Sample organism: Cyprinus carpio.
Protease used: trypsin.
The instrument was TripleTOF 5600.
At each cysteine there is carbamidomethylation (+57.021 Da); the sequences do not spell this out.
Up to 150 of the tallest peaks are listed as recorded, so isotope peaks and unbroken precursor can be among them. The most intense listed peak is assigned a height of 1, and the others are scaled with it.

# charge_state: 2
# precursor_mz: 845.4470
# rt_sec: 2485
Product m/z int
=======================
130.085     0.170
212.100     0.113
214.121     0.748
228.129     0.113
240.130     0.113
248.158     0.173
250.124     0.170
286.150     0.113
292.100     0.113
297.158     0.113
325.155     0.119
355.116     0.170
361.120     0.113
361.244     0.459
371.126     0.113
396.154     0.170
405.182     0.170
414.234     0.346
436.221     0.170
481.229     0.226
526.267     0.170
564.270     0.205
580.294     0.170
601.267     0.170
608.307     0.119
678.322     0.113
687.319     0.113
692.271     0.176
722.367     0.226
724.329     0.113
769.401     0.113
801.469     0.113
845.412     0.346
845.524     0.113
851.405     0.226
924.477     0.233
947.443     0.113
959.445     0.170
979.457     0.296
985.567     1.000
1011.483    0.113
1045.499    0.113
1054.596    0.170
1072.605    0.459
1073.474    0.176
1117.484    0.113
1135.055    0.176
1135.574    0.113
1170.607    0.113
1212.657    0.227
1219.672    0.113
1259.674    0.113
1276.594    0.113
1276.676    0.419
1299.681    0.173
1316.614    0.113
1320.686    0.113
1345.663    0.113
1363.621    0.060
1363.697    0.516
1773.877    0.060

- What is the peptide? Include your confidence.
  VNLSGM[+15.9949]SPSNNLVLTK (confidence 99%)

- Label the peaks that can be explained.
  985.567 (y9+), 214.121 (b2+), 1363.697 (y13+), 361.244 (y3+), 1072.605 (y10+), 1276.676 (y12+), 414.234 (b4+), 1212.657 (y12-CH4SO+), 248.158 (y2+), 1299.681 (y13-CH4SO+), 130.085 (y1-NH3+), 405.182 (int(LSGM[+15.9949])), 601.267 (b6-NH3+), 1054.596 (y10-H2O+), 687.319 (b7-H2O+), 801.469 (y7+), 1117.484 (b11+), 1345.663 (y13-H2O+)

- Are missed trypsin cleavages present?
  None.

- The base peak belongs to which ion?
  The annotation at m/z 985.567 is y9+, which stands for the last 9 residues (PSNNLVLTK), charge 1+.

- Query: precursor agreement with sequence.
  Error +1.6 ppm vs. calculated m/z 845.4456.